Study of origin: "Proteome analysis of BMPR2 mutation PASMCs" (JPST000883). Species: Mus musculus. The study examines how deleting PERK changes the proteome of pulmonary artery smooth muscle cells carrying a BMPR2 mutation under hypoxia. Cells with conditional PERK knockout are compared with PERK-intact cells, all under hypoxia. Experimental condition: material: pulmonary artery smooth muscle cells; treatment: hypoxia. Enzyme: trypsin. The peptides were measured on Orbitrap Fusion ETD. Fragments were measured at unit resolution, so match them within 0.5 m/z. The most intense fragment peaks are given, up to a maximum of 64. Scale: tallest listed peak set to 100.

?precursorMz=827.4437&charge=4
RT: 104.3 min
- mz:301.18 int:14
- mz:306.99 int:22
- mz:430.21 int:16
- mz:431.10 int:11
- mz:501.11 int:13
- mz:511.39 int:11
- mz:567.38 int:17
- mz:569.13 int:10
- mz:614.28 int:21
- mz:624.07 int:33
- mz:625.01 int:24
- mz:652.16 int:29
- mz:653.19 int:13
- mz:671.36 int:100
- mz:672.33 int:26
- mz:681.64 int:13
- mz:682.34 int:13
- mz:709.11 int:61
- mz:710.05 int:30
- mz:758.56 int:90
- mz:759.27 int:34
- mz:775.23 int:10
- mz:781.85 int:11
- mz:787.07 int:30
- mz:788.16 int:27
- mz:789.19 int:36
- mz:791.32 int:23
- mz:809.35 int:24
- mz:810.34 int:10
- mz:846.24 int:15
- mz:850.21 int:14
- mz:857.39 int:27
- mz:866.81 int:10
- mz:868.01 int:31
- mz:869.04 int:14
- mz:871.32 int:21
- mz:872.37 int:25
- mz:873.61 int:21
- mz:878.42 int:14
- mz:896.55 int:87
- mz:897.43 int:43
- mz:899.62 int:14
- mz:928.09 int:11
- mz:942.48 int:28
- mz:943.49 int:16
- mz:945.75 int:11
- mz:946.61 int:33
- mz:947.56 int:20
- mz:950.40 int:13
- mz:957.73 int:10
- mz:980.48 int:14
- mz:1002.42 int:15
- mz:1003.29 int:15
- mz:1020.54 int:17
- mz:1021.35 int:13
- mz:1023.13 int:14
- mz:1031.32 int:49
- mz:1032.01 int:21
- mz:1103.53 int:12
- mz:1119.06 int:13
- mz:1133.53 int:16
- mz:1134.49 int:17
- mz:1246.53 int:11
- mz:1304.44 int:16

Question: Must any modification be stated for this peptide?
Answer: Modified: yes (carbamidomethylation on C1 and carbamidomethylation on C20).

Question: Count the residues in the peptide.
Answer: 33 residues.

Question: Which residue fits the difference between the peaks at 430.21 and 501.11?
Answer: Peak-to-peak difference 70.90; matches alanine (A), residue mass 71.04.

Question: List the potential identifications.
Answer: C(+57.02)SMLSSVLAALIGIVGSAYC(+57.02)VIVASLGLAEGPK (confident)

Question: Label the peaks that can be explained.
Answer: 301.18 is y3, 430.21 is y4, 501.11 is y5, 614.28 is y6, 624.07 is b12²⁺, 671.36 is y7, 672.33 is y7 iso1, 709.11 is b14²⁺, 758.56 is b15²⁺, 787.07 is b16²⁺, 789.19 is y15²⁺, 868.01 is y17²⁺, 871.32 is y9, 878.42 is b8, 896.55 is y18²⁺, 942.48 is y10, 943.49 is y10 iso1, 1002.42 is b10-H2O or y20²⁺, 1020.54 is b10, 1021.35 is b10 iso1, 1031.32 is y21²⁺, 1133.53 is b11 or b22²⁺, 1246.53 is b12

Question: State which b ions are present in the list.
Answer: b8, b10, b12, b14, b15 and b16.